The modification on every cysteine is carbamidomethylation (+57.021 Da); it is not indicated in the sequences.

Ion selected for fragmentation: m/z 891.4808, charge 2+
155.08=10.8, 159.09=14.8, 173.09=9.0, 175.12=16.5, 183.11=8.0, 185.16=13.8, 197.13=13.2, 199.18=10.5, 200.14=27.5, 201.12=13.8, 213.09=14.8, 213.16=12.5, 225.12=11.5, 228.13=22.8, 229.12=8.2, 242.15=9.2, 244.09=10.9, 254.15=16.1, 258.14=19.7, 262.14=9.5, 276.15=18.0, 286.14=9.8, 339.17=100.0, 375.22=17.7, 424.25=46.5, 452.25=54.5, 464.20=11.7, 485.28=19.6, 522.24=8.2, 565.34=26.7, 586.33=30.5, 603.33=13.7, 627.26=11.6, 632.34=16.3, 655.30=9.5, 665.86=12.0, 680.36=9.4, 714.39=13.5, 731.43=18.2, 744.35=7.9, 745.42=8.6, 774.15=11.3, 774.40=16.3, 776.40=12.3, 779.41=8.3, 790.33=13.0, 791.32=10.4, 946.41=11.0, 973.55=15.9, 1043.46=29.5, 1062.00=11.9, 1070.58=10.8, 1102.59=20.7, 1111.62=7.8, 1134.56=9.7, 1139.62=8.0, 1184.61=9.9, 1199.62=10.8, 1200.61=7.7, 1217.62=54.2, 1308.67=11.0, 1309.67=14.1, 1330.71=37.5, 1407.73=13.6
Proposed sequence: [Gln->pyro-Glu]-QINLLDEELKEVVEK, almost certain, 99%
Mods: cyclisation to pyroglutamate on the N-terminus; Elemental formula: C79H132N18O28; Calculated mass: 1780.9458 Da; Precursor error: +0.7 ppm; Share of listed intensity explained: 57%; Residues the ladder does not order: Q1-I2, E8-L9, E14-K15
What each peak is: {"197.13": "a2", "200.14": "internal-IN-CO", "201.12": "internal-LD-CO", "225.12": "b2", "228.13": "internal-IN", "229.12": "internal-LD", "258.14": "y2-H2O", "276.15": "y2", "339.17": "b3", "375.22": "y3", "424.25": "a4", "452.25": "b4", "565.34": "b5", "603.33": "y5", "665.86": "y11 2+", "680.36": "b6", "731.43": "y6", "779.41": "y13 2+", "973.55": "y8", "1102.59": "y9", "1199.62": "y10-H2O", "1200.61": "y10-NH3", "1217.62": "y10", "1308.67": "b11", "1309.67": "b11 M+1", "1330.71": "y11", "1407.73": "b12"}

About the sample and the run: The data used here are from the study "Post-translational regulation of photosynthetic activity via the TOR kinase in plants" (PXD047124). Sample: Nicotiana benthamiana. Recorded for this sample: material: leaf; treatment: AZD-8055 (TOR inhibitor); dose: 10 µM. Proteins were proteolysed with trypsin. Acquisition details: instrument Q Exactive, fragmentation HCD.